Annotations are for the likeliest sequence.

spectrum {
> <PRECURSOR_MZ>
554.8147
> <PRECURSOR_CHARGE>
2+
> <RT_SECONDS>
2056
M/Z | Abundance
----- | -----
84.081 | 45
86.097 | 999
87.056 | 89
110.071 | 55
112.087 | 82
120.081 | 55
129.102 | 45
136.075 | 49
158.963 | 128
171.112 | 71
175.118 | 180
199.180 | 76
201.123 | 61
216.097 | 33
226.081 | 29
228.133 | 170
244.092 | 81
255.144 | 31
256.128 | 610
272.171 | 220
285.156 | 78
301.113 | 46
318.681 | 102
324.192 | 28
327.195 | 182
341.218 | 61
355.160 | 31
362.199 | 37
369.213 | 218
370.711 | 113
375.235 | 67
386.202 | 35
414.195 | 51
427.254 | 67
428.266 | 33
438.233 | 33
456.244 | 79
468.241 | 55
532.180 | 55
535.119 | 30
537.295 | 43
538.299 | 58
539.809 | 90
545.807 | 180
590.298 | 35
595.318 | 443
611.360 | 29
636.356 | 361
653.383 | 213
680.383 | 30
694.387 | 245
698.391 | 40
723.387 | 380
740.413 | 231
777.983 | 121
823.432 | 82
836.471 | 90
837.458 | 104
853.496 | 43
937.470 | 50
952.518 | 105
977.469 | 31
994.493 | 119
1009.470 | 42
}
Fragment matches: 175.118 is y1+ +R, 272.171 is y2+ +P, 653.383 is y5+ +PQR, 327.195 is y5++, 740.413 is y6+ +S, 370.711 is y6++, 853.496 is y7+ +L, 427.254 is y7++, 256.128 is b2+ +(+27.99)-NL, 369.213 is b3+ +L, 456.244 is b4+ +S, 837.458 is b7+ +PQR, 255.144 is y2-NH3+, 636.356 is y5-NH3+, 318.681 is y5-NH3++, 723.387 is y6-NH3+, 362.199 is y6-NH3++, 836.471 is y7-NH3+, 438.233 is b4-H2O+, 228.133 is a2+, 341.218 is a3+, 545.807 is precursor-H2O++, 201.123 is int(LS), 86.097 is imm. L/I, 87.056 is imm. N, 112.087 is imm. R-NH3
Hits:
1) (+27.99)-NLLSPQRPR, probability 0.85
Modified residues: formylation on the N-terminus; Formula: C47H81N17O14; Calculated monoisotopic mass: 1107.6149 Da; Mass error: -0.0 ppm; Intensity explained: 64%; Backbone bonds with an ion: 5 of 8; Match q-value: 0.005; Protein's organism: Homo sapiens; Observed mass: 1107.615 Da

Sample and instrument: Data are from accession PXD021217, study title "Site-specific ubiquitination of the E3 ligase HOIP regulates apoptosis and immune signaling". The sample was taken from Homo sapiens. Digestion enzyme: trypsin. Spectra from Q Exactive, fragmentation method HCD.